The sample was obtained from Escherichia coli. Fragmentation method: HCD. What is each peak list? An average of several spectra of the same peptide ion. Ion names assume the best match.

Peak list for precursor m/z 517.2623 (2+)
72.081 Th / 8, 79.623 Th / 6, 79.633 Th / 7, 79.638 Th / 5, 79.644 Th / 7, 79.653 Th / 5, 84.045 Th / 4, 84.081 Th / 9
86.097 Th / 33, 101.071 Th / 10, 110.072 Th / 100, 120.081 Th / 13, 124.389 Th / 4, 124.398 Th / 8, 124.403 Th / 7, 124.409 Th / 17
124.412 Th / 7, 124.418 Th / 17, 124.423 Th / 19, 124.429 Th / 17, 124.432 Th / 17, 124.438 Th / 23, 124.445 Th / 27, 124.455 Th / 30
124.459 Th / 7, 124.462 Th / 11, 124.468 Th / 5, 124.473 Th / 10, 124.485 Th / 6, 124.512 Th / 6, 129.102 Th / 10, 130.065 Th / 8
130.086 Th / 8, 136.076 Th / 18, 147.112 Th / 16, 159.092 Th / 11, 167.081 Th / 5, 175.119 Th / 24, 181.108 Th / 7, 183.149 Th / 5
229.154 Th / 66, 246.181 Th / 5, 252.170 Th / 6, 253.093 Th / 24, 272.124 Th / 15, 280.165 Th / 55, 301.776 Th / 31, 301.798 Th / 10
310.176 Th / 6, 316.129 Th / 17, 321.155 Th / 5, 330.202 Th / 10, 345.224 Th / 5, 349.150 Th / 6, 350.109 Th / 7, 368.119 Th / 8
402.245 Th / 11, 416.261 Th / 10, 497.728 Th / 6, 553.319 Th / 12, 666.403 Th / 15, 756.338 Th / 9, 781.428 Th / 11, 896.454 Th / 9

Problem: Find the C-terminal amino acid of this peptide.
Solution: It is arginine (R).

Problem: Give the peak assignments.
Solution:
imm. V: 72.081
imm. L/I: 86.097
imm. H: 110.072
y1: 175.119
b2: 253.093
y3: 345.224
b3-H2O: 350.109
b3: 368.119
y4: 416.261
y5: 553.319
y6: 666.403
y7: 781.428
y8: 896.454

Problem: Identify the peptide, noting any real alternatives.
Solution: HDDLHAAVR
Confidence: very high, 99%

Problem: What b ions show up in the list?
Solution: b2 and b3.

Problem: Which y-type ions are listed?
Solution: y1, y3, y4, y5, y6, y7 and y8.

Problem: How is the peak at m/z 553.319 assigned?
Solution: The ion observed at m/z 553.319 is y5. It represents the last 5 residues (HAAVR), charge 1+.

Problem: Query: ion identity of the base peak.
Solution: The identity of the m/z 110.072 peak is imm. H: the immonium ion of histidine.